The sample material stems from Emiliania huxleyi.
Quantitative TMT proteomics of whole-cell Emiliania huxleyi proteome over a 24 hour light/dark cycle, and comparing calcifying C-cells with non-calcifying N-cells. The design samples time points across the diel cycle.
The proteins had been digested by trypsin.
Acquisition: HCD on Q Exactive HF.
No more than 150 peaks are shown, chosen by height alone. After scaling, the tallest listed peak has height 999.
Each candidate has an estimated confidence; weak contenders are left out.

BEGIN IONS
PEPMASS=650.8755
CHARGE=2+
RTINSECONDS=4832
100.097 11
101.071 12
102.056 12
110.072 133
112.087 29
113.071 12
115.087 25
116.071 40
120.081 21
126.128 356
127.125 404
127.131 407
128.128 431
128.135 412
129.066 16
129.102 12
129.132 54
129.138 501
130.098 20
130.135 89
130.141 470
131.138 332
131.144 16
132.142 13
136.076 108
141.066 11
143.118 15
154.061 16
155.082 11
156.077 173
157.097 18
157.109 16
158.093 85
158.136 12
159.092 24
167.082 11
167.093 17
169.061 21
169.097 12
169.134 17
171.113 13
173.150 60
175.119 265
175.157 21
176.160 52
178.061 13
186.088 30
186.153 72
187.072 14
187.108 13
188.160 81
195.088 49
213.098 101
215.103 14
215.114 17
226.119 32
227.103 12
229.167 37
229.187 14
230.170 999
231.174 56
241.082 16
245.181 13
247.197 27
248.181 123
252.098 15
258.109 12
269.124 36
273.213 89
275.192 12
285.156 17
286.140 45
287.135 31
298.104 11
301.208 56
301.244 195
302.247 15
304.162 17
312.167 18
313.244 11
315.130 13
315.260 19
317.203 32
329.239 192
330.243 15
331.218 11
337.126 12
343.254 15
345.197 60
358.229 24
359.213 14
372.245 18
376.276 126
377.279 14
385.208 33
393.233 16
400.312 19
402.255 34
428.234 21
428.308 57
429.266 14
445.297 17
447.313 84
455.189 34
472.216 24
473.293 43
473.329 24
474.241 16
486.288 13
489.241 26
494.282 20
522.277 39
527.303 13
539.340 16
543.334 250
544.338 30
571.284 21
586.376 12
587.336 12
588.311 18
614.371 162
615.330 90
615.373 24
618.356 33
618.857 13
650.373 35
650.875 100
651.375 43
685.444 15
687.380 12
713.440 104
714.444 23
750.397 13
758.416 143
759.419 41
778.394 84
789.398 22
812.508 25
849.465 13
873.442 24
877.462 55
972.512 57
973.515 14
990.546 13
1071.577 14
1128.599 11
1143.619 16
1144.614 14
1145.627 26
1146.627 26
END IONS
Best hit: (tmt)-VVDAVVGQER
Estimated probability: 99%
Formula: C53[13C]4H98N15[15N]O18 | Calculated mass: 1299.7350 Da | Error: +1.1 ppm | Share of listed intensity explained: 69% | Bonds covered: 8 of 9 | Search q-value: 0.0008 | Neutral mass: 1299.736 Da
Interpreted peaks:
101.071: imm Q
102.056: imm E
112.087: imm R-NH3
126.128: reporter
127.125: reporter
127.131: reporter
128.128: reporter
128.135: reporter
129.132: reporter
129.138: reporter
130.135: reporter
130.141: reporter
131.138: reporter
131.144: reporter
132.142: reporter 13C
157.109: y1-H2O
158.093: y1-NH3
175.119: y1
230.170: cleaved tag
231.174: cleaved tag 13C
285.156: int. VGQ
286.140: int. VDA
287.135: y2-NH3
301.244: a1
302.247: a1 13C
304.162: y2
315.130: int. GQE
329.239: b1
330.243: b1 13C
385.208: int. VDAV
400.312: a2
428.308: b2
472.216: y4-NH3
489.241: y4
543.334: b3
544.338: b3 13C
571.284: y5-NH3
586.376: a4
588.311: y5
614.371: b4
615.373: b4 13C
650.875: p^2
651.375: p^2 13C
685.444: a5
687.380: y6
713.440: b5
714.444: b5 13C
758.416: y7
759.419: y7 13C
812.508: b6
873.442: y8
972.512: y9
973.515: y9 13C